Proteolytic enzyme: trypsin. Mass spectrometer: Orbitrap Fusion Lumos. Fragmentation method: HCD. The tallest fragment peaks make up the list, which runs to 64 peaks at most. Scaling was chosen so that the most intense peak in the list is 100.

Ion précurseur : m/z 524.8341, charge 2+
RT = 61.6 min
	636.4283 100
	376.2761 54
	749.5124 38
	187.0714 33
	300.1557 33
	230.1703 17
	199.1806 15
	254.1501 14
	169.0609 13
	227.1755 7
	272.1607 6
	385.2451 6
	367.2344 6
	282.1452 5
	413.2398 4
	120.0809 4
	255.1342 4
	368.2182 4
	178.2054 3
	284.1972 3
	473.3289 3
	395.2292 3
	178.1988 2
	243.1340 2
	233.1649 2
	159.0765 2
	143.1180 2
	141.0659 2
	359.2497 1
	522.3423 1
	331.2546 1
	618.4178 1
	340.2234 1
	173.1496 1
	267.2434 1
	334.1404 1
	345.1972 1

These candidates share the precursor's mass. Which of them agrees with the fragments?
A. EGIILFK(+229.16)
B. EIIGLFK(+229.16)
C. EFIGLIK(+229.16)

(A)
The matched b and y ions number 6 for A, 4 for B and 1 for C.

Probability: 0.90
Identified fragments:
* 636.4283 = y3
* 376.2761 = y1
* 749.5124 = y4
* 187.0714 = b2
* 300.1557 = b3
* 230.1703 = tag ion
* 199.1806 = int. II-CO
* 169.0609 = b2-H2O
* 227.1755 = int. II
* 272.1607 = a3
* 385.2451 = a4
* 282.1452 = b3-H2O
* 413.2398 = b4
* 120.0809 = F immonium
* 284.1972 = int. GII
* 395.2292 = b4-H2O
* 159.0765 = a2
* 359.2497 = y1-NH3
* 618.4178 = y3-H2O